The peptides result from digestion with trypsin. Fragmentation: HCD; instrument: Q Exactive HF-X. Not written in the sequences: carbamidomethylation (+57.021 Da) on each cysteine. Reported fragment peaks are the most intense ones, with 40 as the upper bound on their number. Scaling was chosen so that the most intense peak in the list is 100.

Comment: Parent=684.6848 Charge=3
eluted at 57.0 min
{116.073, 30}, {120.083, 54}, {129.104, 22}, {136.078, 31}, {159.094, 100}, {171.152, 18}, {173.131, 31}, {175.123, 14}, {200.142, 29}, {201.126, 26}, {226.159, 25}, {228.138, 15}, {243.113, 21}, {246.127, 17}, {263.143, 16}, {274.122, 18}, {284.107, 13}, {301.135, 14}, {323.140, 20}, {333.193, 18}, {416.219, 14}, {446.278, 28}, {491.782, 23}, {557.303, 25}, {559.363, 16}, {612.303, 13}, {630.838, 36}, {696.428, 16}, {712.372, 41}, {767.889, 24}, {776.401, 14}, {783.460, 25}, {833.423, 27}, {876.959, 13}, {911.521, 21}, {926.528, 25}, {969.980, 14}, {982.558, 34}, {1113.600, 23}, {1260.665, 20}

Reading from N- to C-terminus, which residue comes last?
That is arginine (R).

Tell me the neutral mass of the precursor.
Evaluating 3 × (m/z − 1.00728) gives 2051.033 Da.

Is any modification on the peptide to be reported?
Modifications to report: none.

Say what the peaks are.
120.083,imm. F
136.078,imm. Y
159.094,imm. W
173.131,a2
175.123,y1
201.126,b2
243.113,internal-NQ
246.127,internal-SW-CO
274.122,internal-SW
301.135,internal-WN
333.193,y3
446.278,y4
491.782,y9++
557.303,y10++
559.363,y5
630.838,y11++
696.428,y6
712.372,y12++
767.889,y13-NH3++
776.401,y13++
783.460,y7
833.423,y14++
911.521,y8
969.980,y16++
982.558,y9
1113.600,y10
1260.665,y11

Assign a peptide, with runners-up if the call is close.
ISWNQYFMAQSHLLASR - 0.99